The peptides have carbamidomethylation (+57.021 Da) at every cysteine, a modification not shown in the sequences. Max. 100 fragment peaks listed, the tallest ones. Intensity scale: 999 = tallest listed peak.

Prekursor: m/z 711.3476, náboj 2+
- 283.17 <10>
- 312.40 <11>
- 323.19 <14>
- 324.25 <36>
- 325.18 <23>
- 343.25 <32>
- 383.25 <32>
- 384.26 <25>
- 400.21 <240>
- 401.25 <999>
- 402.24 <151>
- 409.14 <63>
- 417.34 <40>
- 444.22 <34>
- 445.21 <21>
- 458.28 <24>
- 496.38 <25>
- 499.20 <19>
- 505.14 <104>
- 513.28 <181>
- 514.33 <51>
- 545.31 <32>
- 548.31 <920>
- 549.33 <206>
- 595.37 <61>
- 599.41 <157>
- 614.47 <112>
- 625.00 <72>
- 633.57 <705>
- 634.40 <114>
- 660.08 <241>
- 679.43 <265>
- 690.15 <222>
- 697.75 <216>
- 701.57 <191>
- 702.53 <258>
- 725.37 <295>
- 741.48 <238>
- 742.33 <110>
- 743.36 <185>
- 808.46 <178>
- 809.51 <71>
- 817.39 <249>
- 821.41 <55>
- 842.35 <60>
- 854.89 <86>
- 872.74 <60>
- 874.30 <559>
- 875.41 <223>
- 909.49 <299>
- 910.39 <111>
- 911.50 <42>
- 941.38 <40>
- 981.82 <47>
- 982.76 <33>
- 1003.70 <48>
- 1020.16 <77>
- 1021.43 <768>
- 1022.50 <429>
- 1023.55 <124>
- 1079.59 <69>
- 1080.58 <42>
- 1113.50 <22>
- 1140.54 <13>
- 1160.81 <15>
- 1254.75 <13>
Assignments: 401.25 is y3; 548.31 is y4; 679.43 is y5; 808.46 is y6; 909.49 is y7; 1022.50 is y8; 1079.59 is y9; 633.57 is y10(2+); 343.25 is b2; 400.21 is b3; 513.28 is b4; 614.47 is b5; 743.36 is b6; 874.30 is b7; 1021.43 is b8; 383.25 is y3-18; 725.37 is b6-18; 702.53 is p-18(2+); 402.24 is y3+i; 514.33 is b4+i; 549.33 is y4+i; 809.51 is y6+i; 875.41 is b7+i; 910.39 is y7+i; 1023.55 is y8+i; 1080.58 is y9+i
Suggested sequence: (+43.01)-LWGLTEMFPER
Conf.: probable
Mods: carbamylation on the N-terminus
Molecular formula: C65H96N16O18S
Mass error: -0.2 ppm
Intensity explained: 72%
Cleavages seen: 8 of 10
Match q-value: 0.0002
Precursor neutral mass: 1420.681 Da

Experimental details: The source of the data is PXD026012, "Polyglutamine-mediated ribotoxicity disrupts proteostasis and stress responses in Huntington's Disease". Species listed for the study: Homo sapiens and Mus musculus. Conditions of this sample: method: CID, ion trap MS/MS peak list (MaxQuant). The digestion used trypsin. Expect fragment mass errors of up to 0.5 m/z.